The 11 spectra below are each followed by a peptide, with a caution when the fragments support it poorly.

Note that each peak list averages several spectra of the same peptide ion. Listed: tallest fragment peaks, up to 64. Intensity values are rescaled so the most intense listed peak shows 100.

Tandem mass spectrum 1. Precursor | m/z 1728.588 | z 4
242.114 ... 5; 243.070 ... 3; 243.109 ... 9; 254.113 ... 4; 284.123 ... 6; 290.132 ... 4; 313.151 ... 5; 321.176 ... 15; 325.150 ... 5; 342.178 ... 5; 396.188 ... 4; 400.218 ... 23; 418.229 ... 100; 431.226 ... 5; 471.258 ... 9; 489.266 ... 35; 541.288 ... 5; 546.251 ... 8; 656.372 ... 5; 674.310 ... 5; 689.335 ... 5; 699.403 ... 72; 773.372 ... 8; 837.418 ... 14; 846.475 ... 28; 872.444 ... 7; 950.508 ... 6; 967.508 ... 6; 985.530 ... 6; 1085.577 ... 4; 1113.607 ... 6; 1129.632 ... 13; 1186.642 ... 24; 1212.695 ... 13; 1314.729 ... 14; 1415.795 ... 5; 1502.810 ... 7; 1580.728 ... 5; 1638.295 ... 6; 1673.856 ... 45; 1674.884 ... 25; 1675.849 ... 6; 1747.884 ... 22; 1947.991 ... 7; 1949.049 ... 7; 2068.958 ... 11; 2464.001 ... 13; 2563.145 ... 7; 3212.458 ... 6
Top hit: DTSKNQVVLKVTNMDPADTATYYC[Carbamidomethyl]ARDMIFNFYFDVWGQGTTVTVSSASTKGPSVFPLAPSSK (good)
Stretches of unproven order: D1-N5, T12-D15, P16-N31, F32-V43, T44-V45, S46-A48, P53-V55, P57-L58, S61-K63
Peaks accounted for: [(242.114, "internal GPS"), (243.109, "internal NQ"), (284.123, "internal DPA"), (321.176, "y3"), (342.178, "internal NQV"), (400.218, "y4-H2O"), (418.229, "y4"), (431.226, "internal TSKN"), (471.258, "y5-H2O"), (489.266, "y5"), (546.251, "b5"), (674.310, "b6"), (699.403, "y7"), (773.372, "b7"), (837.418, "b15²⁺"), (846.475, "y8"), (872.444, "b8"), (967.508, "b9-H2O"), (985.530, "b9"), (1113.607, "b10"), (1129.632, "y11"), (1186.642, "y12"), (1212.695, "b11"), (1314.729, "y13"), (1415.795, "y14"), (1502.810, "y15"), (1673.856, "b15"), (1674.884, "y32²⁺"), (1747.884, "y18"), (1947.991, "y20")]

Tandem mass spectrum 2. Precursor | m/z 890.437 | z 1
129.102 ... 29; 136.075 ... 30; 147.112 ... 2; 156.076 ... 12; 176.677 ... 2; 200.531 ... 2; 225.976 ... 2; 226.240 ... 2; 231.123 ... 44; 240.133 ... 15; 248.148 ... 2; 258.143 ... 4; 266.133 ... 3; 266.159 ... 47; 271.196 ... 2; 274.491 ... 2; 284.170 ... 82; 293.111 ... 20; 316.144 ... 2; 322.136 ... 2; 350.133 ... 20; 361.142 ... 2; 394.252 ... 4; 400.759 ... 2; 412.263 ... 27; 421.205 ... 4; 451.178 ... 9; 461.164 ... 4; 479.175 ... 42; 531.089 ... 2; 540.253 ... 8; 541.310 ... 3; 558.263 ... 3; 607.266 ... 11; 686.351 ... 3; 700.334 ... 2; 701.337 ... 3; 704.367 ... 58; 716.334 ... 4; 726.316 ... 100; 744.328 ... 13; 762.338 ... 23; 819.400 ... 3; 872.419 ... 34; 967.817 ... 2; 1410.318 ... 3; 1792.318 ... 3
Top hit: ADYEKHK (firm)
Stretches of unproven order: none
Peaks accounted for: [(129.102, "y1-H2O"), (136.075, "imm Y"), (147.112, "y1"), (240.133, "internal EK-H2O"), (258.143, "internal EK"), (266.159, "y2-H2O"), (284.170, "y2"), (293.111, "internal YE"), (322.136, "a3"), (350.133, "b3"), (394.252, "y3-H2O"), (412.263, "y3"), (421.205, "internal YEK"), (451.178, "a4"), (461.164, "b4-H2O"), (479.175, "b4"), (541.310, "y4"), (558.263, "internal YEKH"), (607.266, "b5"), (686.351, "y5-H2O"), (704.367, "y5"), (716.334, "a6"), (726.316, "b6-H2O"), (744.328, "b6"), (819.400, "y6"), (872.419, "precursor-H2O")]

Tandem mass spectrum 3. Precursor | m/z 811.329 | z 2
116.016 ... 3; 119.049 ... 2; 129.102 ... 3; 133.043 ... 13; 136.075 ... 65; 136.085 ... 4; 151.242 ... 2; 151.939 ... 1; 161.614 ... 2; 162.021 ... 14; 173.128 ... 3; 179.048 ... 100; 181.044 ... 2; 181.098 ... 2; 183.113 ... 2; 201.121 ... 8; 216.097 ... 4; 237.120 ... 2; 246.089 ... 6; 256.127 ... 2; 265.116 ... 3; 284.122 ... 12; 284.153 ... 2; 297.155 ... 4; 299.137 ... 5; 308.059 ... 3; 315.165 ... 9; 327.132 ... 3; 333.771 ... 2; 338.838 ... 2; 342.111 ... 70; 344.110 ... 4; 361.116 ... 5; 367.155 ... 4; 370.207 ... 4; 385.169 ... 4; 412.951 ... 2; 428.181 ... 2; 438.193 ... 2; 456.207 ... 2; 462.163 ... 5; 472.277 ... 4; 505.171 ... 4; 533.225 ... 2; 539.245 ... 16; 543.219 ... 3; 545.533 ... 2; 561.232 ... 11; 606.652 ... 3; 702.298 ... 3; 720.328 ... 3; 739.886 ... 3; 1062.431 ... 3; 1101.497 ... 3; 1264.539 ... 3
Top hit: VTNMDPADTATYYC[Carbamidomethyl] (good)
Stretches of unproven order: V1-T2, M4-D5, P6-T11
Peaks accounted for: [(133.043, "imm C(cam)"), (136.075, "imm Y"), (173.128, "a2"), (179.048, "y1"), (183.113, "b2-H2O"), (201.121, "b2"), (216.097, "internal TN"), (237.120, "internal TY-CO"), (246.089, "internal NM"), (265.116, "internal TY"), (284.122, "internal DPA"), (297.155, "b3-H2O"), (299.137, "internal YY-CO"), (315.165, "b3"), (327.132, "internal YY"), (342.111, "y2"), (361.116, "internal NMD"), (385.169, "internal PADT"), (428.181, "internal TYY"), (456.207, "internal PADTA"), (462.163, "internal TNMD"), (505.171, "y3"), (543.219, "b5-H2O"), (561.232, "b5")]

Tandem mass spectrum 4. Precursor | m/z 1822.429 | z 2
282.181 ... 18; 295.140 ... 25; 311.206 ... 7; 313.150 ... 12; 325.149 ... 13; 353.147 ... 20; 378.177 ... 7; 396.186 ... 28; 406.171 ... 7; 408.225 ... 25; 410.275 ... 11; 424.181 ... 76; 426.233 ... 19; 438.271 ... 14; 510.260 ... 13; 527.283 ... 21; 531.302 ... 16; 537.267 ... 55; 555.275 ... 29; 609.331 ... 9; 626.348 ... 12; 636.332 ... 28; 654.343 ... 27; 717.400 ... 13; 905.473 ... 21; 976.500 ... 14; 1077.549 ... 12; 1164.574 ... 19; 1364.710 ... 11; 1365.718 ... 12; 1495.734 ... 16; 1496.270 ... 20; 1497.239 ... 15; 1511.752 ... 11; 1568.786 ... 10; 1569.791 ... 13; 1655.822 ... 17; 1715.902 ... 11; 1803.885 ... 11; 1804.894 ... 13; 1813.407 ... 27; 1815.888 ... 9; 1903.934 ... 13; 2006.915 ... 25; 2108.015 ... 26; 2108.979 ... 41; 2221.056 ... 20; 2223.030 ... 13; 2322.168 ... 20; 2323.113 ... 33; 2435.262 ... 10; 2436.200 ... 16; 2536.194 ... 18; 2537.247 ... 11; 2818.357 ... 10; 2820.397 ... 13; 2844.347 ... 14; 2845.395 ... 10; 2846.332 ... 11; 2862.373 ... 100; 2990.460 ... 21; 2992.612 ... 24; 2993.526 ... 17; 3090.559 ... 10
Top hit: ESGPALVKPTQTLTLTCTFSGFSLSTAGMSVGWIR (firm)
Stretches of unproven order: E1-L6, P9-Q11, T18-F19, S23-L24, G28-M29, S30-V31, G32-R35
Peaks accounted for: [(282.181, "internal PAL"), (313.150, "internal SGPA"), (353.147, "b4-H2O"), (424.181, "b5-H2O"), (527.283, "a6"), (531.302, "y4"), (537.267, "b6-H2O"), (555.275, "b6"), (626.348, "a7"), (636.332, "b7-H2O"), (654.343, "b7"), (717.400, "y6"), (905.473, "y8"), (976.500, "y9"), (1077.549, "y10"), (1164.574, "y11"), (1364.710, "y13"), (1365.718, "y13 iso1"), (1495.734, "y28²⁺"), (1511.752, "y14"), (1568.786, "y15"), (1569.791, "y15 iso1"), (1655.822, "y16"), (1813.407, "precursor-H2O²⁺"), (1903.934, "y18"), (2006.915, "y19"), (2108.015, "y20"), (2221.056, "y21"), (2322.168, "y22"), (2435.262, "y23"), (2536.194, "y24"), (2844.347, "y27-H2O"), (2845.395, "y27-NH3"), (2862.373, "y27"), (2990.460, "y28")]

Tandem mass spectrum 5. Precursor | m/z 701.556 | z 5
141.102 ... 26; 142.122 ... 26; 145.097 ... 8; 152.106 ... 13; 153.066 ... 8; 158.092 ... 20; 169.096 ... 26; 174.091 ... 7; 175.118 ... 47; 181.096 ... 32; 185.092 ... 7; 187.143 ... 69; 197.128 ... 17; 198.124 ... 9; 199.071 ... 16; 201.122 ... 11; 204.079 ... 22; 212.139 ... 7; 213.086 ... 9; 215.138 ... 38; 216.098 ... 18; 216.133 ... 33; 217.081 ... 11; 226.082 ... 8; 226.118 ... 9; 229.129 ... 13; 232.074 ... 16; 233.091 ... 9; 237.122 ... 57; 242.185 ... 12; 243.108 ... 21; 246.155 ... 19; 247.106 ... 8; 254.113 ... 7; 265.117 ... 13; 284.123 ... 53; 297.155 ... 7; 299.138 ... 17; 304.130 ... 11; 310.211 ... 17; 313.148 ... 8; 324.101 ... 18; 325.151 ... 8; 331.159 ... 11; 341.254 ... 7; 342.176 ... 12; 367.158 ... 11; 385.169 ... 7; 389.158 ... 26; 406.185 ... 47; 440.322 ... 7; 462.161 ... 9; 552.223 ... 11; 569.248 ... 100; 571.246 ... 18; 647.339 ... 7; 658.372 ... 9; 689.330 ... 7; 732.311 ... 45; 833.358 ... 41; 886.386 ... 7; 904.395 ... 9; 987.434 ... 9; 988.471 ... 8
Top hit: LTISKDTSKNQVVLKVTNMDPADTATYYC[Carbamidomethyl]AR (good)
Stretches of unproven order: L1-T2, I3-D6, T7-T24
Peaks accounted for: [(141.102, "internal PA-CO"), (158.092, "y1-NH3"), (169.096, "internal PA"), (175.118, "y1"), (185.092, "internal DP-CO"), (187.143, "a2"), (197.128, "b2-H2O"), (198.124, "internal SK-H2O"), (199.071, "internal DT-H2O"), (201.122, "internal IS"), (204.079, "internal C[Carbamidomethyl]A-CO"), (213.086, "internal DP"), (215.138, "b2"), (216.098, "internal TN"), (216.133, "internal SK"), (217.081, "internal DT"), (229.129, "y2-NH3"), (232.074, "internal C[Carbamidomethyl]A"), (237.122, "internal TY-CO"), (242.185, "internal LK"), (243.108, "internal NQ"), (246.155, "y2"), (247.106, "internal TY-H2O"), (265.117, "internal TY"), (284.123, "internal DPA"), (310.211, "b3-H2O"), (313.148, "internal SKD-H2O"), (324.101, "internal YC[Carbamidomethyl]"), (331.159, "internal SKD"), (341.254, "internal VLK"), (342.176, "internal NQV"), (385.169, "internal PADT"), (389.158, "y3-NH3"), (406.185, "y3"), (440.322, "internal VVLK"), (462.161, "internal TNMD"), (552.223, "y4-NH3"), (569.248, "y4"), (658.372, "b6"), (732.311, "y5"), (833.358, "y6"), (886.386, "y7-H2O"), (904.395, "y7"), (987.434, "y8-H2O")]

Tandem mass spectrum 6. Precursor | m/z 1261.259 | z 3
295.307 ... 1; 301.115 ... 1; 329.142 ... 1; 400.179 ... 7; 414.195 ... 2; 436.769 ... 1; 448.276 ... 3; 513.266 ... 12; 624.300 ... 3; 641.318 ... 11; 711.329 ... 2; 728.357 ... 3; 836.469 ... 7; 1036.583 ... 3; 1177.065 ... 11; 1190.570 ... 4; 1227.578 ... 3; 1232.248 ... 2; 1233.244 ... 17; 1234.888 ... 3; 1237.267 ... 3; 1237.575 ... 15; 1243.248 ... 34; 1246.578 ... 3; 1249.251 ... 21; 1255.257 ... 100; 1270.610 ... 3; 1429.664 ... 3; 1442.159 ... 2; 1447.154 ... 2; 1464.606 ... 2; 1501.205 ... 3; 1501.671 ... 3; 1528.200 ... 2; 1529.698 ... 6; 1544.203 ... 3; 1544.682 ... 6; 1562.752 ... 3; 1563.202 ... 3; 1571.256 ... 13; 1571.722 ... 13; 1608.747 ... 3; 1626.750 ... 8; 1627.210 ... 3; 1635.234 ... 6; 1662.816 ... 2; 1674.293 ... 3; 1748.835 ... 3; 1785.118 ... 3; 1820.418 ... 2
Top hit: VDNALQSGNSQESVTEQDSK[Hex]DSTYSLSSTLTLSK (good)
Stretches of unproven order: V1-N3, G8-N9, S10-V14, T15-Y24, S25-L26, S27-L30, T31-K34
Peaks accounted for: [(301.115, "internal DNA"), (329.142, "b3"), (400.179, "b4"), (414.195, "internal DNAL"), (448.276, "y4"), (513.266, "b5"), (624.300, "b6-NH3"), (641.318, "b6"), (711.329, "b7-NH3"), (728.357, "b7"), (836.469, "y8"), (1036.583, "y10"), (1177.065, "y20²⁺"), (1255.257, "precursor-H2O³⁺"), (1429.664, "b14"), (1442.159, "y25²⁺"), (1464.606, "b26-H2O²⁺"), (1562.752, "y28-NH3²⁺"), (1571.256, "y28²⁺"), (1626.750, "y29-NH3²⁺"), (1635.234, "y29²⁺")]

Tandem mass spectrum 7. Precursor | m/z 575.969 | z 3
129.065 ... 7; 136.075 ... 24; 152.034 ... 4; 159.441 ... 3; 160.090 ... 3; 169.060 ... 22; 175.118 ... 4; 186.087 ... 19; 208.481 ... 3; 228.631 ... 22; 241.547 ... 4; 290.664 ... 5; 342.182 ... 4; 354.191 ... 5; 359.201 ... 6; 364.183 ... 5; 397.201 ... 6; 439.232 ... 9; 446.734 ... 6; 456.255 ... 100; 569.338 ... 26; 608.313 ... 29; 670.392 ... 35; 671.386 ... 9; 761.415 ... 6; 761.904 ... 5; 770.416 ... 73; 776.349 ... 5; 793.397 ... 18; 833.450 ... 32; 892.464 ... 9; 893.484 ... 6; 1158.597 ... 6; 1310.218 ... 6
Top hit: GQPREPQ[Deamidated]VYTLPPSR (fair) / GQ[Deamidated]PREPQVYTLPPSR (speculative) / GQPR[Deamidated]EPQVYTLPPSR (speculative)
The site of the modification is ambiguous.
Peaks accounted for under the best match: [(136.075, "imm Y"), (169.060, "b2-NH3"), (175.118, "y1"), (186.087, "b2"), (228.631, "y4²⁺"), (359.201, "y3"), (364.183, "internal VYT"), (456.255, "y4"), (569.338, "y5"), (670.392, "y6"), (671.386, "y6 iso1"), (761.904, "y13-H2O²⁺"), (833.450, "y7"), (1158.597, "y10")]

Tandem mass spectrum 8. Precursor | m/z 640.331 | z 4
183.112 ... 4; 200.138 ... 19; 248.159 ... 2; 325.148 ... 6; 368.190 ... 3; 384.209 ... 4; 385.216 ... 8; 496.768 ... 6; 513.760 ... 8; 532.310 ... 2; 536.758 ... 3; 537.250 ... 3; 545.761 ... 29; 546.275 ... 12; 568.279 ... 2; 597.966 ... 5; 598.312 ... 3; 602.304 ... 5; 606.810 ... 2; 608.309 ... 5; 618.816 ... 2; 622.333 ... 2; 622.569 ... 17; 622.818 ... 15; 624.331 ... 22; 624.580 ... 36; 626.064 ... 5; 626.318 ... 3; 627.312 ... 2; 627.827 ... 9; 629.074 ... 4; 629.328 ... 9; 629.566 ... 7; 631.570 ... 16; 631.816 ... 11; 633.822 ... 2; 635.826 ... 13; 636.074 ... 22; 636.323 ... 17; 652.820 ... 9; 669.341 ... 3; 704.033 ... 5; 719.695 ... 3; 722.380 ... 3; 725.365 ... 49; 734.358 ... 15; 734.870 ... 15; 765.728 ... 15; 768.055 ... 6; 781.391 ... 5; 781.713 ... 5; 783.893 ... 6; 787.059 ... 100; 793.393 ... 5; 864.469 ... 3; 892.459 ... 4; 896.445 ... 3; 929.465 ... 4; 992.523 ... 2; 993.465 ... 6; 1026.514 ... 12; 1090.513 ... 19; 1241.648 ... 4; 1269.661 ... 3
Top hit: AKGQPREPQVYTLPPSREEM[Oxidation]TK (fair) / AKGQPREPQVYTLPP[Oxidation]SREEMTK (speculative)
The site of the modification is ambiguous.
Peaks accounted for under the best match: [(183.112, "b2-NH3"), (200.138, "b2"), (248.159, "y2"), (368.190, "b4-NH3"), (384.209, "b7²⁺"), (385.216, "b4"), (496.768, "b9²⁺"), (513.760, "y9-CH4SO²⁺"), (536.758, "y9-H2O²⁺"), (537.250, "y9-NH3²⁺"), (545.761, "y9²⁺"), (597.966, "y15³⁺"), (602.304, "y10²⁺"), (608.309, "internal PREPQ"), (618.816, "b11-H2O²⁺"), (622.569, "y21⁴⁺"), (622.818, "y21⁴⁺ iso1"), (624.331, "precursor-CH4SO⁴⁺"), (624.580, "precursor-CH4SO⁴⁺ iso1"), (627.827, "b11²⁺"), (635.826, "precursor-H2O⁴⁺"), (636.074, "precursor-NH3⁴⁺"), (636.323, "precursor-NH3⁴⁺ iso1"), (652.820, "y11²⁺"), (669.341, "b12-H2O²⁺"), (725.365, "y18³⁺"), (734.358, "y12²⁺"), (734.870, "y12²⁺ iso1"), (768.055, "y19³⁺"), (783.893, "y13²⁺"), (787.059, "y20³⁺"), (864.469, "b8"), (929.465, "y8-CH4SO"), (992.523, "b9"), (993.465, "y8"), (1026.514, "y9-CH4SO"), (1090.513, "y9")]

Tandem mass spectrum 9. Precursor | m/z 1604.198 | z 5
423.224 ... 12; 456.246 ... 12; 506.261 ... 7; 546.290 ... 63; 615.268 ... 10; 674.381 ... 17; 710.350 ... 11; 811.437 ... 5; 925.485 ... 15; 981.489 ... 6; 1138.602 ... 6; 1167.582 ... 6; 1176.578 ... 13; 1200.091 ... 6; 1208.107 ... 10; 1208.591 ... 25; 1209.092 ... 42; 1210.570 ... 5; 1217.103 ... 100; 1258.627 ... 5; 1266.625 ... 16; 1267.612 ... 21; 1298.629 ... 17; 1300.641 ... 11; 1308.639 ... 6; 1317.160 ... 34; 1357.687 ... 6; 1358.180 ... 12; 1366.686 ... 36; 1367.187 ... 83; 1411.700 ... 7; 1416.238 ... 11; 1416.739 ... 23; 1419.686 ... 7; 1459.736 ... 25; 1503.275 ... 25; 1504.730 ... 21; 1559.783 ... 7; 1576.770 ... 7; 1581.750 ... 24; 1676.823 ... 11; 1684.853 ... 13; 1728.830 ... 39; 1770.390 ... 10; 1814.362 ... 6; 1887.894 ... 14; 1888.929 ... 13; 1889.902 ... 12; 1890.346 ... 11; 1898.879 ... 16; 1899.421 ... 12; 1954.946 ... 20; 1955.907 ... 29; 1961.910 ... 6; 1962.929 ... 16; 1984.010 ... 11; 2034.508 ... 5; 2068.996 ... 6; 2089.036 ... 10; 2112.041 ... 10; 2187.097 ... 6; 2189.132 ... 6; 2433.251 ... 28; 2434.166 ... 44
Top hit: STSGGTAALGC[Carbamidomethyl]LVKDYFPEPVTVSWN[Deamidated]SGALTSGVHTFPAVLQSSGLYSLSSVVTVPSSSLGTQTYIC[Carbamidomethyl]NVNHKPSNTK (fair) / STSGGTAALGC[Carbamidomethyl]LVKDYFPEPVTVSWNSGALTSGVHTFPAVLQ[Deamidated]SSGLYSLSSVVTVPSSSLGTQTYIC[Carbamidomethyl]NVNHKPSNTK (speculative)
The site of the modification is ambiguous.
Peaks accounted for under the best match: [(423.224, "internal PEPV"), (506.261, "internal VKDY"), (546.290, "y5"), (615.268, "b8-H2O"), (674.381, "y6"), (811.437, "y7"), (925.485, "y8"), (981.489, "y17²⁺"), (1138.602, "y10"), (1167.582, "b23-NH3²⁺"), (1208.107, "y22-H2O²⁺"), (1208.591, "y22-NH3²⁺"), (1209.092, "y22-NH3²⁺ iso1"), (1210.570, "b24-H2O²⁺"), (1217.103, "y22²⁺"), (1266.625, "y23²⁺"), (1298.629, "y11"), (1308.639, "y24-NH3²⁺"), (1317.160, "y24²⁺"), (1357.687, "y25-H2O²⁺"), (1358.180, "y25-NH3²⁺"), (1366.686, "y25²⁺"), (1367.187, "y25²⁺ iso1"), (1411.700, "y12"), (1416.238, "y26²⁺"), (1416.739, "y26²⁺ iso1"), (1459.736, "y27²⁺"), (1503.275, "y28²⁺"), (1559.783, "y29²⁺"), (1581.750, "b16"), (1684.853, "y31²⁺"), (1728.830, "b17"), (1887.894, "y16-NH3"), (1888.929, "y16-NH3 iso1"), (1889.902, "b37-H2O²⁺"), (1890.346, "b37-NH3²⁺"), (1898.879, "b37²⁺"), (1954.946, "b19"), (1961.910, "y17"), (2089.036, "b41²⁺"), (2433.251, "y22")]

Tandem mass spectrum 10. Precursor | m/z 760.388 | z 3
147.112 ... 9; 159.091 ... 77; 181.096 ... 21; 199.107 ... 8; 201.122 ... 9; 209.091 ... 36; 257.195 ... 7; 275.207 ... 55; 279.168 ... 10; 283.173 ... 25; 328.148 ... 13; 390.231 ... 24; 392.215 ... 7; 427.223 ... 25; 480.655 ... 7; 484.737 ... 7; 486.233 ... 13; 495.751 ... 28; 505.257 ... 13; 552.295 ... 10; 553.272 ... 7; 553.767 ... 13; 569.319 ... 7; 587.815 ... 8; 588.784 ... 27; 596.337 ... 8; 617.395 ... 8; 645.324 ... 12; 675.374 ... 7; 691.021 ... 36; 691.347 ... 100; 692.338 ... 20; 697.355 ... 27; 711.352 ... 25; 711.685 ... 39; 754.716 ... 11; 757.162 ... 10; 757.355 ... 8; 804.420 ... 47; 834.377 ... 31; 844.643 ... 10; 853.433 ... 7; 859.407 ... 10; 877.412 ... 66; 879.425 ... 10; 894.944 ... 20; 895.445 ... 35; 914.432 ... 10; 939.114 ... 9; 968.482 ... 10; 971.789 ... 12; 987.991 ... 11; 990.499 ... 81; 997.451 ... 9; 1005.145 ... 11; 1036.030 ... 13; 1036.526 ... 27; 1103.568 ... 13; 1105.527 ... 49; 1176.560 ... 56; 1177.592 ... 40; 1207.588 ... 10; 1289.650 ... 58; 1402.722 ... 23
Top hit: Q[Gln->pyro-Glu]PPGKALEWLADIWWDDKK (firm)
Stretches of unproven order: Q1-P2, P3-K5, A6-L7
Peaks accounted for: [(147.112, "y1"), (159.091, "imm W"), (181.096, "a2"), (209.091, "b2"), (257.195, "y2-H2O"), (275.207, "y2"), (283.173, "internal PGK"), (390.231, "y3"), (486.233, "internal WLAD"), (495.751, "b9²⁺"), (505.257, "y4"), (552.295, "b10²⁺"), (553.272, "y8²⁺"), (587.815, "b11²⁺"), (588.784, "y9²⁺"), (596.337, "internal PGKALE"), (645.324, "b12²⁺"), (675.374, "b7"), (691.021, "y17³⁺"), (691.347, "y5"), (692.338, "y5 iso1"), (754.716, "precursor-NH3³⁺"), (804.420, "b8"), (877.412, "y6"), (879.425, "b15-NH3²⁺"), (894.944, "y14²⁺"), (895.445, "y14²⁺ iso1"), (990.499, "b9"), (1036.030, "y17²⁺"), (1036.526, "y17²⁺ iso1"), (1103.568, "b10"), (1105.527, "y8"), (1176.560, "y9"), (1289.650, "b12"), (1402.722, "b13")]

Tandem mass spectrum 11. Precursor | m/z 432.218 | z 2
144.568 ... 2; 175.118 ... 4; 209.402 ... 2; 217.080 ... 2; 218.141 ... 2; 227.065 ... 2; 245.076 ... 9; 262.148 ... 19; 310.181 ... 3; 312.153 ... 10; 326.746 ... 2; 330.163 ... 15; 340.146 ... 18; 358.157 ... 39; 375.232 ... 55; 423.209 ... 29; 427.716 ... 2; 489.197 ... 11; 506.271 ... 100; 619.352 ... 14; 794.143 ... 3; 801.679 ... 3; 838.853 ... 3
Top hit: D[Formyl]TLMISR (firm)
Stretches of unproven order: D1-T2
Peaks accounted for: [(175.118, "y1"), (217.080, "a2"), (227.065, "b2-H2O"), (245.076, "b2"), (262.148, "y2"), (310.181, "y5²⁺"), (330.163, "a3"), (340.146, "b3-H2O"), (358.157, "b3"), (375.232, "y3"), (423.209, "precursor-H2O²⁺"), (489.197, "b4"), (506.271, "y4"), (619.352, "y5")]

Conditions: Fragmentation was carried out by HCD.